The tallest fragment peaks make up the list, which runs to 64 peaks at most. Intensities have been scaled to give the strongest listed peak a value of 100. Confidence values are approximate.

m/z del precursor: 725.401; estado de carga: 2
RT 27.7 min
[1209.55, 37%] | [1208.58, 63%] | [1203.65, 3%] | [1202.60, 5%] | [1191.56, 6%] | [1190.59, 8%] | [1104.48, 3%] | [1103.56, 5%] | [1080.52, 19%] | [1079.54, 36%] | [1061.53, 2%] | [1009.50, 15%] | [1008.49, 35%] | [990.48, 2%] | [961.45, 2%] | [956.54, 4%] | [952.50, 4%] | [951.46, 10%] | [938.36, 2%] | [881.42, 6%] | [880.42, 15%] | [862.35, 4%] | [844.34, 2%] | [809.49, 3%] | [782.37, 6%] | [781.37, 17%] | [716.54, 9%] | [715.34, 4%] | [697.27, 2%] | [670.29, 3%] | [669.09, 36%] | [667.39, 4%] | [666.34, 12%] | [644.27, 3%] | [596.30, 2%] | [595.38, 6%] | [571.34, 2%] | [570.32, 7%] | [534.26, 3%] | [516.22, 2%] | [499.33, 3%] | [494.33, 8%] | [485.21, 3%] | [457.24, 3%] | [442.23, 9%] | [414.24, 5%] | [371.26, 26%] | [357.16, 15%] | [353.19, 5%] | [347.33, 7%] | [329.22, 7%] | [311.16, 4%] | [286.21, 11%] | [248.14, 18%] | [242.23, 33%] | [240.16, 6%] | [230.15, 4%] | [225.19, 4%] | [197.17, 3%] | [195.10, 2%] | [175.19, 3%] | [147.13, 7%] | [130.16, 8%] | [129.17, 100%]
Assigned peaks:
* 147.13 = y1
* 248.14 = y2
* 347.33 = y3
* 494.33 = y4
* 595.38 = y5
* 666.34 = y6
* 781.37 = y7
* 880.42 = y8
* 951.46 = y9
* 1008.49 = y10
* 1079.54 = y11
* 1208.58 = y12
* 669.09 = y13^2
* 242.23 = b2
* 371.26 = b3
* 442.23 = b4
* 499.33 = b5
* 570.32 = b6
* 956.54 = b10
* 1103.56 = b11
* 1202.60 = b12
* 129.17 = y1-H2O
* 230.15 = y2-H2O
* 329.22 = y3-H2O
* 862.35 = y8-H2O
* 990.48 = y10-H2O
* 1061.53 = y11-H2O
* 1190.59 = y12-H2O
* 225.19 = b2-NH3
* 353.19 = b3-H2O
* 938.36 = b10-H2O
* 414.24 = a4
* 716.54 = precursor-H2O^2
* 571.34 = b6 M+1
* 596.30 = y5 M+1
* 667.39 = y6 M+1
* 782.37 = y7 M+1
* 881.42 = y8 M+1
* 952.50 = y9 M+1
* 1009.50 = y10 M+1
* 1080.52 = y11 M+1
* 1104.48 = b11 M+1
* 1203.65 = b12 M+1
* 1209.55 = y12 M+1
Shortlist: {"LKEAGAVDATFVTK": "99%"}
Backbone bonds with an ion: 13 of 13; Observed mass: 1448.787 Da; Residues the ladder does not order: none

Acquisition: Peptides were generated by digestion with trypsin. Peptides were fragmented with HCD and the spectra were recorded on Orbitrap Fusion. Fragments were measured at unit resolution, so match them within 0.5 m/z.